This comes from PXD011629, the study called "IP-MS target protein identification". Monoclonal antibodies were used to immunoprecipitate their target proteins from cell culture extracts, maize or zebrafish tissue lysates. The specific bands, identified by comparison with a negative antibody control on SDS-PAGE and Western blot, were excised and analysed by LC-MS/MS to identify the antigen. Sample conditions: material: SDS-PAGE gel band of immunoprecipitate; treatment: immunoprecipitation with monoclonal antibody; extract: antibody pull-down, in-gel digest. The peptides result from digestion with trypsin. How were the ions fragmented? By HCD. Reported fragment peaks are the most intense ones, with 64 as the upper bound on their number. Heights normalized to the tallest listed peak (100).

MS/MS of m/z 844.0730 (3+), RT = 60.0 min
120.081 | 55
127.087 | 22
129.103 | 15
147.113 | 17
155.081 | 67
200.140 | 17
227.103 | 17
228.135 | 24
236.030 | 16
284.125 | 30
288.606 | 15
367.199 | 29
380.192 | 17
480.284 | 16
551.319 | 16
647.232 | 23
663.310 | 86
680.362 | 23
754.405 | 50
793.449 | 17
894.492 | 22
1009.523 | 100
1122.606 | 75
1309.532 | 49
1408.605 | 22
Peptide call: GPEPGPQPTM(+15.99)EGDVLDTLEALGYK [0.99]
Mass error: +1.1 ppm
Share of listed intensity explained: 79%
Backbone bonds with an ion: 13 of 23
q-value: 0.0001
Order not fixed by the main ion series: G1-P2, P4-Q7, P8-D13, G22-Y23
Fragment ions:
* 127.09 = a2
* 129.10 = y1-H2O
* 147.11 = y1
* 155.08 = b2
* 227.10 = PE internal
* 284.13 = b3
* 367.20 = y3
* 380.19 = PGPQ internal
* 480.28 = y4
* 551.32 = y5
* 647.23 = PTM(+15.99)EGD internal
* 663.31 = b7
* 680.36 = y6
* 793.45 = y7
* 894.49 = y8
* 1009.52 = y9
* 1122.61 = y10
* 1309.53 = b13
* 1408.61 = b14